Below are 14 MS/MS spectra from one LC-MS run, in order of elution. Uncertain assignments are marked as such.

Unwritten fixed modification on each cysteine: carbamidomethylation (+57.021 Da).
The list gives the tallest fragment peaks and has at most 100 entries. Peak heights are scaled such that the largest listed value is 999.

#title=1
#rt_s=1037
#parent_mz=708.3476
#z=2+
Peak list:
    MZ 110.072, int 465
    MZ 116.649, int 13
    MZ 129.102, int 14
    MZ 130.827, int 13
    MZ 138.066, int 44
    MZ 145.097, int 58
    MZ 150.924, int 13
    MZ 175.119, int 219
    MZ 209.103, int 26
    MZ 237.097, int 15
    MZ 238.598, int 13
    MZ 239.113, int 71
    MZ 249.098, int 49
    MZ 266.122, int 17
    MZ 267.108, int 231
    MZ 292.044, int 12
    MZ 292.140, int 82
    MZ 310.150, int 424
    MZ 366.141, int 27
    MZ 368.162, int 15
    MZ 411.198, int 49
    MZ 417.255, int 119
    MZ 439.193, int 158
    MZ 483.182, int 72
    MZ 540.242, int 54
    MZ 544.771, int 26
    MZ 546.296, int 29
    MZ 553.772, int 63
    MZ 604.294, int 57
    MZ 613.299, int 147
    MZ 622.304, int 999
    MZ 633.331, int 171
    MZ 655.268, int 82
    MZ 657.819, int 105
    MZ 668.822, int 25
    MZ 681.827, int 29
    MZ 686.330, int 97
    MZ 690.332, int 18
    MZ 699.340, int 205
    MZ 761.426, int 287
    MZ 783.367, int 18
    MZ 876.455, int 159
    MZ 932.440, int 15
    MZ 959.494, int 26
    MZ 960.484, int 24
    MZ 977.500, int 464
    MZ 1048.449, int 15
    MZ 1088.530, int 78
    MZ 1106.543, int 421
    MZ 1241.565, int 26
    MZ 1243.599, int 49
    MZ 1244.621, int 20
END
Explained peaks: 175.12 y1, 417.26 y4, 546.30 y5, 633.33 y6, 761.43 y7, 876.46 y8, 977.50 y9, 1106.54 y10, 553.77 y10 2+, 1243.60 y11, 622.30 y11 2+, 657.82 y12 2+, 310.15 b3, 439.19 b4, 540.24 b5, 655.27 b6, 783.37 b7, 1241.57 b12, 959.49 y9-H2O, 960.48 y9-NH3, 1088.53 y10-H2O, 544.77 y10-H2O 2+, 613.30 y11-H2O 2+, 292.14 b3-H2O, 145.10 a2, 411.20 a4, 699.34 prec-H2O 2+, 209.10 int AH, 239.11 int HE-CO, 249.10 int HE-H2O, 267.11 int HE, 483.18 int HETD, 110.07 imm(H)
ID: TAHETDKSEGGKR, probability 99%
Mods: none
Share of listed intensity explained: 92%
Bond coverage: 10 of 12
Protein: Chromobox protein homolog 1 (CBX1, P83916)
Neutral mass: 1414.681 Da

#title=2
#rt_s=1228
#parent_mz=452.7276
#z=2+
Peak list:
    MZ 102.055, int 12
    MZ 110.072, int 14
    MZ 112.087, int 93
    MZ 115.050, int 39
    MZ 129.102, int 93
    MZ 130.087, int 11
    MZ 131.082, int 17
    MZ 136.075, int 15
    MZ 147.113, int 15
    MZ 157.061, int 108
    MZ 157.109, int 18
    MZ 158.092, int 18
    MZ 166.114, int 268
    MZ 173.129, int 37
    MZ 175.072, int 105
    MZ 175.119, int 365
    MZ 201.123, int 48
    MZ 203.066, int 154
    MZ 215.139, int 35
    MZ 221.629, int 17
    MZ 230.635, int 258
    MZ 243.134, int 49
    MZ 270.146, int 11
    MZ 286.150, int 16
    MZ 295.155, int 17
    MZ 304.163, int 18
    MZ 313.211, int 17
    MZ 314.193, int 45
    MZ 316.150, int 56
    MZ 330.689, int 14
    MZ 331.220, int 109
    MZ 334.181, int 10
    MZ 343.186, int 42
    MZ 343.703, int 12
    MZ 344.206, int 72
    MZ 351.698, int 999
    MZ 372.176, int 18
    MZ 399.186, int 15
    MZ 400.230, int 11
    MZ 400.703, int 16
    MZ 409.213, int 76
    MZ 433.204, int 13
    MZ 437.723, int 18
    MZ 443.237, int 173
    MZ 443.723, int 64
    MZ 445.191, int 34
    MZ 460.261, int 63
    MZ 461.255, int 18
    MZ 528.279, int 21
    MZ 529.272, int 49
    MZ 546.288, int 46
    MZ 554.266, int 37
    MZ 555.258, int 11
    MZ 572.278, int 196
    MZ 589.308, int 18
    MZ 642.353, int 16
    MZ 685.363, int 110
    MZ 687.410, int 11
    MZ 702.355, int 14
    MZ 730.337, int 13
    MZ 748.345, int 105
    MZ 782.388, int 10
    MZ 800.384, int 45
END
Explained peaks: 175.12 y1, 331.22 y2, 460.26 y3, 589.31 y4, 295.16 y4 2+, 351.70 y5 2+, 409.21 y6 2+, 203.07 b2, 316.15 b3, 445.19 b4, 730.34 b6, 157.11 y1-H2O, 158.09 y1-NH3, 313.21 y2-H2O, 314.19 y2-NH3, 443.24 y3-NH3, 572.28 y4-NH3, 286.15 y4-H2O 2+, 685.36 y5-NH3, 343.19 y5-NH3 2+, 800.38 y6-NH3, 400.70 y6-NH3 2+, 175.07 a2, 443.72 prec-H2O 2+, 215.14 int LE-CO, 243.13 int LE, 372.18 int LEE, 528.28 int LEER, 102.06 imm(E), 112.09 imm(R-NH3)
ID: SDLEERR, probability 99%
Mods: none
Share of listed intensity explained: 67%
Bond coverage: 6 of 6
Protein: Ras-related protein Ral-B (RALB, P11234)
Neutral mass: 903.441 Da

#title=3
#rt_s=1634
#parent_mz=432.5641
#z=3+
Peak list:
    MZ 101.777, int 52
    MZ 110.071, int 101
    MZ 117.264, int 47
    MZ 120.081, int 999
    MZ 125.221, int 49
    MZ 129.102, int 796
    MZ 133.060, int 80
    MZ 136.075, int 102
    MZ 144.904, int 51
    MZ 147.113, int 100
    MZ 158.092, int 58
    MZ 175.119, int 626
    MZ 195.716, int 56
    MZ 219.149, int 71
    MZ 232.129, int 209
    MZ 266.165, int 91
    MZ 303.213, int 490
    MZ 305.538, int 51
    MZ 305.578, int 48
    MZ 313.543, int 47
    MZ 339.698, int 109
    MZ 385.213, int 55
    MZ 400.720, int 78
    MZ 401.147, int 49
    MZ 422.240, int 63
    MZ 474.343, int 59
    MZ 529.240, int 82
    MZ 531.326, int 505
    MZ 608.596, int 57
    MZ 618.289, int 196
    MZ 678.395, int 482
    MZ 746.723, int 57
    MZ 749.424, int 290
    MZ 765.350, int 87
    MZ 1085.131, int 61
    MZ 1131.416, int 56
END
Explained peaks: 175.12 y1, 303.21 y2, 531.33 y4, 266.17 y4 2+, 678.40 y5, 339.70 y5 2+, 749.42 y6, 618.29 b6, 765.35 b7, 158.09 y1-NH3, 529.24 b5-H2O, 120.08 imm(F)
ID: KEGMTAFVEKR, probability 99%
Mods: none
Share of listed intensity explained: 63%
Bond coverage: 5 of 10
Protein: Enoyl-CoA hydratase, mitochondrial (ECHS1, P30084)
Neutral mass: 1294.670 Da

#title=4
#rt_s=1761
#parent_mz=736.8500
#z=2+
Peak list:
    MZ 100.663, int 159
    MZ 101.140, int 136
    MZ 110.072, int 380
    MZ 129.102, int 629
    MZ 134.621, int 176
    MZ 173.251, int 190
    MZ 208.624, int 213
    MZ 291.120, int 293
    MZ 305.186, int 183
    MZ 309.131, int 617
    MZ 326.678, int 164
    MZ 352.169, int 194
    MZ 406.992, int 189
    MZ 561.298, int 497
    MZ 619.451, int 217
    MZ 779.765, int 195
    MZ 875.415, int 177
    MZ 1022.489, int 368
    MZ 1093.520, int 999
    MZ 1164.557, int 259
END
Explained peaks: 561.30 y5, 875.42 y8, 1022.49 y9, 1093.52 y10, 1164.56 y11, 309.13 b3, 291.12 b3-H2O, 110.07 imm(H)
ID: GNHAAFQADVSEAR, probability 90%
Mods: none
Share of listed intensity explained: 58%
Bond coverage: 5 of 13
Protein: (3R)-3-hydroxyacyl-CoA dehydrogenase (HSD17B8, Q92506)
Neutral mass: 1471.685 Da

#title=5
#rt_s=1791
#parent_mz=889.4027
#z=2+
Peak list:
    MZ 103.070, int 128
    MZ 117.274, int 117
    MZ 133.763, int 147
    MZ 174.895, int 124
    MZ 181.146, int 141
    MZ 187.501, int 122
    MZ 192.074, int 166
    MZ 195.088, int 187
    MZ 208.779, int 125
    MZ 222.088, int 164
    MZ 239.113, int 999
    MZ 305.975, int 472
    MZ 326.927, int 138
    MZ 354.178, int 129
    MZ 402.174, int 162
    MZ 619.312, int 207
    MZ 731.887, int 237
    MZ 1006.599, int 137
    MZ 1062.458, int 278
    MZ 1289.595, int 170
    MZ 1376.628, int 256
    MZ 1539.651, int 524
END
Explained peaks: 619.31 y5, 1062.46 y9, 1289.60 y11, 1376.63 y12, 239.11 b2, 402.17 b3
ID: THYSNIEANESEEVR, probability 90%
Mods: none
Share of listed intensity explained: 40%
Bond coverage: 5 of 14
Protein: Calpain small subunit 1 (CAPNS1, P04632)
Neutral mass: 1776.791 Da

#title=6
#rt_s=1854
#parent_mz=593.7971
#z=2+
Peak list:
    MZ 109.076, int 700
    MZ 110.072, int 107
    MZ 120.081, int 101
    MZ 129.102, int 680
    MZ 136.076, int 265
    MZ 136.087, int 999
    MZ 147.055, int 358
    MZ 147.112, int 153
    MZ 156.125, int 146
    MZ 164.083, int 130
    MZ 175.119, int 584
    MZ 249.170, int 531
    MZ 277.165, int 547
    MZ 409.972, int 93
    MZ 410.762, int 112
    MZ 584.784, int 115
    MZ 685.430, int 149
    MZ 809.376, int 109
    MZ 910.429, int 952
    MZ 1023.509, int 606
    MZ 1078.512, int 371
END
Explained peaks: no assignments
ID: unassigned
Neutral mass: 1185.580 Da

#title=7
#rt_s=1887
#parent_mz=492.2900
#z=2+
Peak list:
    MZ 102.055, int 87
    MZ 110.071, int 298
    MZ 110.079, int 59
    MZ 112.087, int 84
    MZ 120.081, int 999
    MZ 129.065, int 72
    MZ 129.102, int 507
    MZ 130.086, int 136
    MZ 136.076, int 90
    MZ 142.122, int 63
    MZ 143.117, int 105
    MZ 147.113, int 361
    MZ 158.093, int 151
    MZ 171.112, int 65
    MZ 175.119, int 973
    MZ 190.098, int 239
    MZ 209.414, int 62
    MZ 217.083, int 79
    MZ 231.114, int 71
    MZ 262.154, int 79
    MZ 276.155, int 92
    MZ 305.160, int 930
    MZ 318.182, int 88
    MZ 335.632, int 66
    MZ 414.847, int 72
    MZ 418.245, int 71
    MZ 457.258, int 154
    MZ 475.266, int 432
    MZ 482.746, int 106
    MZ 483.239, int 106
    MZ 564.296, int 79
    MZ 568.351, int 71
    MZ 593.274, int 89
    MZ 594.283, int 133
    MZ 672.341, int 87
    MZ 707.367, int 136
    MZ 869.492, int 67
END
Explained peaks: no assignments
ID: not identified
Neutral mass: 982.565 Da

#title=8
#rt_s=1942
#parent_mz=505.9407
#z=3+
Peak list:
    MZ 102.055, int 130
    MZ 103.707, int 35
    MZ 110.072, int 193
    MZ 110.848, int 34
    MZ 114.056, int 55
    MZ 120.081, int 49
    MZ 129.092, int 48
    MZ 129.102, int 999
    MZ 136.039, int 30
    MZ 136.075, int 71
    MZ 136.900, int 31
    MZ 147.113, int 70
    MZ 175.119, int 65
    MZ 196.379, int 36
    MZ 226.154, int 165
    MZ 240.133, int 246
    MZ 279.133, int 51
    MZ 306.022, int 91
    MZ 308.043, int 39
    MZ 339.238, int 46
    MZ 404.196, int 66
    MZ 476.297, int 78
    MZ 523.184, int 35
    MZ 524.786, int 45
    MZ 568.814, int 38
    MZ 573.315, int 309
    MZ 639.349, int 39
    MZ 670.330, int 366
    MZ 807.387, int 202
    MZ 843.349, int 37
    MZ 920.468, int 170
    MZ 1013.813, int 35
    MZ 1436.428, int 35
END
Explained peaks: 175.12 y1, 670.33 y5, 807.39 y6, 404.20 y6 2+, 920.47 y7, 524.79 y8 2+, 573.32 y9 2+, 114.06 b1, 226.15 int KP, 339.24 int PKL, 476.30 int PKLH, 102.06 imm(E), 110.07 imm(H), 120.08 imm(F), 136.08 imm(Y)
ID: [+42.0106]-AEKPKLHYFNAR, probability 99%
Mods: acetylation on the N-terminus
Share of listed intensity explained: 51%
Bond coverage: 7 of 11
Protein: Glutathione S-transferase A1 (GSTA1, P08263)
Neutral mass: 1514.800 Da

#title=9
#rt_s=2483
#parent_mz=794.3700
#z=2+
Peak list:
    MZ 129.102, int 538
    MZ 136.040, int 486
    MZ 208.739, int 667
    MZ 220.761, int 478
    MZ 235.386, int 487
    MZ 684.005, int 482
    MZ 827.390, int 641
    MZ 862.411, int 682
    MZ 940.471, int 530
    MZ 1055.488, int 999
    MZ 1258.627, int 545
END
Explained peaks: 827.39 y7, 940.47 y8, 1055.49 y9, 129.10 y1-H2O
ID: AADQFDIYSSQQSK, probability 60%; or something else, probability 40%
Neutral mass: 1586.725 Da

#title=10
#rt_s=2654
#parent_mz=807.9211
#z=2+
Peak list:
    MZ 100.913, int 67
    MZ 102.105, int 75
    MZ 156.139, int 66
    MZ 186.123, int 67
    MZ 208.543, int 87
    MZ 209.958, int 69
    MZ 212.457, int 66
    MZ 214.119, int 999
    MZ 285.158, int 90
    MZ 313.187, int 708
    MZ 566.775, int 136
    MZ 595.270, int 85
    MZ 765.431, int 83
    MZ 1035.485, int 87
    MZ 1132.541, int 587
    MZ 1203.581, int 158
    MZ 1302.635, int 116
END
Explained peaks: 595.27 y5, 1035.49 y9, 1132.54 y10, 566.78 y10 2+, 1203.58 y11, 1302.64 y12, 214.12 b2, 313.19 b3, 186.12 a2
ID: VNVVAPGFVHTDMTK, probability 90%
Mods: none
Share of listed intensity explained: 83%
Bond coverage: 6 of 14
Protein: 3-oxoacyl-[acyl-carrier-protein] reductase (CBR4, Q8N4T8)
Neutral mass: 1613.828 Da

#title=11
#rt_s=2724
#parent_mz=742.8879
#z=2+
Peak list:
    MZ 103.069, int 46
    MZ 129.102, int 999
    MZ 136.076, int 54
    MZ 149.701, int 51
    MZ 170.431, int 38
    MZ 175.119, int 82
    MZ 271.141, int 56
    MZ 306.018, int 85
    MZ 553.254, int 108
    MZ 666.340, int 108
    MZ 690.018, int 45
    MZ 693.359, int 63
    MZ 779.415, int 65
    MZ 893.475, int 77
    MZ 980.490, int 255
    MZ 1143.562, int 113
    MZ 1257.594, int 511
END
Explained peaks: 175.12 y1, 553.25 y4, 666.34 y5, 779.42 y6, 893.48 y7, 980.49 y8, 1143.56 y9, 1257.59 y10, 693.36 y11 2+, 136.08 imm(Y)
ID: VKNYSNLLAFCR, probability 99%
Mods: only the fixed ones
Share of listed intensity explained: 52%
Bond coverage: 9 of 11
Protein: Metaxin-2 (MTX2, O75431)
Neutral mass: 1483.761 Da

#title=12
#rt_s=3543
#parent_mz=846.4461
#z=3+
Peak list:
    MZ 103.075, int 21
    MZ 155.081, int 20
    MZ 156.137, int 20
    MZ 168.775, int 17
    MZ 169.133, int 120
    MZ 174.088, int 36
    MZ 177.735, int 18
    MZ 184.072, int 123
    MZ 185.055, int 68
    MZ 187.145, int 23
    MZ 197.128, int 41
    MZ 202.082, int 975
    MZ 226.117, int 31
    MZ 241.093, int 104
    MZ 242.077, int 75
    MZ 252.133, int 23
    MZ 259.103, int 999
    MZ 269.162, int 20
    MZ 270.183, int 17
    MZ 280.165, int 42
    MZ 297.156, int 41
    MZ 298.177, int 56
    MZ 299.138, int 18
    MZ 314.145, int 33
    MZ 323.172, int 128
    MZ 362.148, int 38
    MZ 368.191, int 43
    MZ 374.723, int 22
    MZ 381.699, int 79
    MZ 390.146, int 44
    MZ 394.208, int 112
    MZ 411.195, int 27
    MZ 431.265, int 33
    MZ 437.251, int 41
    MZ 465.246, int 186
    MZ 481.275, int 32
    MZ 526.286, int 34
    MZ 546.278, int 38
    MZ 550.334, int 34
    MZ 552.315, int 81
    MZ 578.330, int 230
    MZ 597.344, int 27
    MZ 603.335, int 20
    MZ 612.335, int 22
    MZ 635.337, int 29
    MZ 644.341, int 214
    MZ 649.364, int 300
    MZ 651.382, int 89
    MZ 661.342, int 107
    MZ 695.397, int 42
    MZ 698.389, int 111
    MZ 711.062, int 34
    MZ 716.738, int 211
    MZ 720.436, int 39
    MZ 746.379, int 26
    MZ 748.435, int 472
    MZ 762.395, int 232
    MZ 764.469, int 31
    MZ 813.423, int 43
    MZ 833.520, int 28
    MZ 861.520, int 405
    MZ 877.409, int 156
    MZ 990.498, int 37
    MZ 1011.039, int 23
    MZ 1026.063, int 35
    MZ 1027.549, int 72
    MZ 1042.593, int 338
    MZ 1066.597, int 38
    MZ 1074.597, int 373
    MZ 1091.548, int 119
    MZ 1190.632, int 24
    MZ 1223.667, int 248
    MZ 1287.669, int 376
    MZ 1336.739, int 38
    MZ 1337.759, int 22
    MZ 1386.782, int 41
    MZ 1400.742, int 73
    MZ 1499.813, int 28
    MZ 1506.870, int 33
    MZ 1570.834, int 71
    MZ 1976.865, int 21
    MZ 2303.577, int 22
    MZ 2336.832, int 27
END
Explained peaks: 661.34 y5, 762.40 y6, 381.70 y6 2+, 877.41 y7, 990.50 y8, 1091.55 y9, 546.28 y9 2+, 1190.63 y10, 1287.67 y11, 644.34 y11 2+, 1400.74 y12, 1499.81 y13, 1570.83 y14, 1026.06 y20 2+, 1074.60 y21 2+, 202.08 b2, 259.10 b3, 390.15 b4, 597.34 y5-CH4SO, 698.39 y6-CH4SO, 813.42 y7-CH4SO, 1027.55 y9-CH4SO, 1223.67 y11-CH4SO, 612.34 y11-CH4SO 2+, 635.34 y11-H2O 2+, 1042.59 y21-CH4SO 2+, 184.07 b2-H2O, 185.06 b2-NH3, 241.09 b3-H2O, 242.08 b3-NH3, 174.09 a2, 362.15 a4, 155.08 int PG, 169.13 int PV-CO, 197.13 int PV, 226.12 int PGA, 252.13 int PPG, 280.17 int PVT-H2O, 297.16 int PGAA, 298.18 int PVT, 323.17 int PPGA, 368.19 int PGAAA, 394.21 int PPGAA, 465.25 int PPGAAA, 481.28 int PGAAAI, 526.29 int PVTLD
ID: NSGMPPGAAAIAVLPVTLDTPM[+15.9949]NRK, probability 99%
Mods: oxidation on M22
Share of listed intensity explained: 70%
Bond coverage: 14 of 24
Protein: Dihydropteridine reductase (QDPR, P09417)
Neutral mass: 2536.316 Da

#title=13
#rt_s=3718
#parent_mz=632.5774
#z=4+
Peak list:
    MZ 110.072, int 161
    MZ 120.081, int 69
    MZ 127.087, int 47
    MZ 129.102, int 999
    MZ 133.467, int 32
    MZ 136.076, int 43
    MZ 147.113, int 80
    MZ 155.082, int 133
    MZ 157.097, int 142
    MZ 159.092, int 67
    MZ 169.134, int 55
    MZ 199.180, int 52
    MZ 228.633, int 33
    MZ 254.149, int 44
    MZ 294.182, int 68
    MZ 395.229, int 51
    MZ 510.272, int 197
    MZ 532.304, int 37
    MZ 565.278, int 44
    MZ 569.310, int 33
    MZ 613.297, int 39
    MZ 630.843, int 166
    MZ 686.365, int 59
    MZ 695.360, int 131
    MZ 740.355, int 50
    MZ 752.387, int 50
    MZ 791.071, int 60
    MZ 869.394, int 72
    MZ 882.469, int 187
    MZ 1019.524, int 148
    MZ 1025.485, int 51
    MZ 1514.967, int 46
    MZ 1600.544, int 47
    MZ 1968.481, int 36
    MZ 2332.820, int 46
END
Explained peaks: 147.11 y1, 294.18 y2, 395.23 y3, 613.30 y5, 882.47 y8, 1019.52 y9, 510.27 y9 2+, 630.84 y12 2+, 695.36 y13 2+, 791.07 y22 3+, 157.10 b2, 1025.49 b10, 686.37 y13-H2O 2+, 129.10 a2, 127.09 int GP-CO, 155.08 int GP, 254.15 int VGP, 110.07 imm(H), 120.08 imm(F)
ID: GVGPVKENDEIEAGIHGLVSMTFK, probability 90%
Mods: none
Share of listed intensity explained: 79%
Bond coverage: 10 of 23
Protein: Oxaloacetate tautomerase FAHD1, mitochondrial (FAHD1, Q6P587)
Neutral mass: 2526.280 Da

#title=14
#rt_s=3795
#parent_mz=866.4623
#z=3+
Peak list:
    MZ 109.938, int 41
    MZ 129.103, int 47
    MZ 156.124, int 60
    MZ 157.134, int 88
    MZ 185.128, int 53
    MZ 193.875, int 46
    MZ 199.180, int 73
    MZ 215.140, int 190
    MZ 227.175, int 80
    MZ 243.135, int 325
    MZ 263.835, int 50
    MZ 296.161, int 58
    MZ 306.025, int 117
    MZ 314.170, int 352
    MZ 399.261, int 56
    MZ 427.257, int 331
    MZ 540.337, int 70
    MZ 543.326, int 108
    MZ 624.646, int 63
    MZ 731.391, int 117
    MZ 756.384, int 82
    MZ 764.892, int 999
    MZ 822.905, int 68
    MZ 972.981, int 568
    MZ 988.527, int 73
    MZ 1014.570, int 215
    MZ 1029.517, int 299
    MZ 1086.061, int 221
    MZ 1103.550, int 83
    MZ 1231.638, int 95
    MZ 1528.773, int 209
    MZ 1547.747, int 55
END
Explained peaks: 543.33 y5, 731.39 y7, 988.53 y9, 1103.55 y10, 1231.64 y11, 1528.77 y14, 764.89 y14 2+, 972.98 y18 2+, 1029.52 y19 2+, 1086.06 y20 2+, 243.14 b2, 314.17 b3, 427.26 b4, 540.34 b5, 756.38 y14-NH3 2+, 296.16 b3-H2O, 215.14 a2, 399.26 a4, 157.13 int LA-CO, 185.13 int LA, 199.18 int IL-CO, 227.18 int IL
ID: ELAILLGMLDPAEKDEKGMPVTAR, probability 90%
Mods: none
Share of listed intensity explained: 86%
Bond coverage: 11 of 23
Protein: Peroxiredoxin-6 (PRDX6, P30041)
Neutral mass: 2596.365 Da

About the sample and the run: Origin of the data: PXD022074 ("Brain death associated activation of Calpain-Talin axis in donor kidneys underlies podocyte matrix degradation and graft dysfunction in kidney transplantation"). Sample source (organism): Homo sapiens. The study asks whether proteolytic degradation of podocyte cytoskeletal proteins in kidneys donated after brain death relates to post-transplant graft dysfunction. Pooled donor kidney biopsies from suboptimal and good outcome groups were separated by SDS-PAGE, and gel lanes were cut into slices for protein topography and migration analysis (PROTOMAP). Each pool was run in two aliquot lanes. Experimental condition: run type: fraction series; material: kidney cortex biopsy, pooled; fraction: gel slice 19. Proteolysis was carried out with trypsin. The mass spectrometer was Q Exactive HF.